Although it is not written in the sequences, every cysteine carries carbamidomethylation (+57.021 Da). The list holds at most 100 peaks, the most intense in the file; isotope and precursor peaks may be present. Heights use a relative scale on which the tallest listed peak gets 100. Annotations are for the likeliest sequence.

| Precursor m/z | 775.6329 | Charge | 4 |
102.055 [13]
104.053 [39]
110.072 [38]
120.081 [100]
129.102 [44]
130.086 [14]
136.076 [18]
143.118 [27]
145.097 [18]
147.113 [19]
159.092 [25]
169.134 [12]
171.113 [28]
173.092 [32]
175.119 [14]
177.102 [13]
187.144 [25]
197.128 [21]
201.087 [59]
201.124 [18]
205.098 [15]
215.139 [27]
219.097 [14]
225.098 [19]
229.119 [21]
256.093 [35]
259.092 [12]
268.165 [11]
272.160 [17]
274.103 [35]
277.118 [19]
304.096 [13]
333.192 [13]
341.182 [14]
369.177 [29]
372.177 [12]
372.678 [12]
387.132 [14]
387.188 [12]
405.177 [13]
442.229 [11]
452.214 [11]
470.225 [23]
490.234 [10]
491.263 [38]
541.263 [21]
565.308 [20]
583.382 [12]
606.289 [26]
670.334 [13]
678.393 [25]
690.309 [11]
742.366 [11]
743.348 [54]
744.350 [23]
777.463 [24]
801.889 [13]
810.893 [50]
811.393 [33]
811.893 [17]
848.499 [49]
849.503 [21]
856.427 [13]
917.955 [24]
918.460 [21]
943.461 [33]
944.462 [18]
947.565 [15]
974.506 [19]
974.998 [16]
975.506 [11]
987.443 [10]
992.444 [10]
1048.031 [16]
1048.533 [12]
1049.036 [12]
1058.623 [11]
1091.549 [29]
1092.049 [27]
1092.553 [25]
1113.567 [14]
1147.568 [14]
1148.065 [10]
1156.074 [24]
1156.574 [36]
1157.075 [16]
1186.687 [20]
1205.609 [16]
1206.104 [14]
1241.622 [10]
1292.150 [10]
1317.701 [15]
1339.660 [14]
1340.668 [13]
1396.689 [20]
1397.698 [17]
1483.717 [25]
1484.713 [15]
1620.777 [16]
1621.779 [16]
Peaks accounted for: 147.113: y1 +K; 333.192: y2 +W; 491.263: y4 +GT; 606.289: y5 +D; 743.348: y6 +H; 372.177: y6^2; 856.427: y7 +I; 943.461: y8 +S; 1113.567: y10 +GL; 1339.660: y12 +PE; 670.334: y12^2; 1396.689: y13 +G; 1483.717: y14 +S; 742.366: y14^2; 1620.777: y15 +H; 810.893: y15^2; 917.955: y17^2 +TI; 974.506: y18^2 +L; 1048.031: y19^2 +F; 1091.549: y20^2 +S; 1156.074: y21^2 +E; 1205.609: y22^2 +V; 304.096: b3 +MN(deam)G; 690.309: b7; 129.102: y1-18; 130.086: y1-17; 801.889: y15-18^2; 1147.568: y21-17^2; 387.132: b4-18; 987.443: b10-18; 143.118: int(AV-28); 145.097: int(TA-28); 171.113: int(AV); 173.092: int(TA); 187.144: int(TL-28); 197.128: int(TL-18); 201.124: int(LS); 215.139: int(TL); 225.098: int(HS); 229.119: int(VE); 256.093: int(N(deam)GT-18); 272.160: int(GTL); 274.103: int(N(deam)GT); 387.188: int(N(deam)GTL); 102.055: immonium E; 104.053: immonium M; 110.072: immonium H; 120.081: immonium F; 159.092: immonium W; 372.678: y6^2 isotope; 744.350: y6 isotope; 811.393: y15^2 isotope; 811.893: y15^2 2nd isotope; 918.460: y17^2 isotope; 944.462: y8 isotope; 1048.533: y19^2 isotope; 1049.036: y19^2 2nd isotope; 1092.049: y20^2 isotope; 1092.553: y20^2 2nd isotope; 1148.065: y21-17^2 isotope; 1156.574: y21^2 isotope; 1157.075: y21^2 2nd isotope; 1206.104: y22^2 isotope; 1340.668: y12 isotope; 1397.698: y13 isotope; 1484.713: y14 isotope; 1621.779: y15 isotope
Candidates:
#1 MN(deam)GTLTAVESFLTIHSGPEGLSIHDGTWK - fairly confident, 95%
Modifications: deamidation on N2; Chemical formula: C137H211N35O45S; Precursor error: +0.2 ppm; Intensity explained: 72%; Cleavages seen: 19 of 28; Measured neutral mass: 3098.502 Da; Residues the ladder does not order: M1-G3, T4-A7, T13-I14, P18-E19, G20-L21, G26-T27

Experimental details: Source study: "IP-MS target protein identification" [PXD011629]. Recorded for this sample: material: SDS-PAGE gel band of immunoprecipitate; treatment: immunoprecipitation with monoclonal antibody; extract: antibody pull-down, in-gel digest. For digestion, trypsin was used. The experiment used HCD for fragmentation.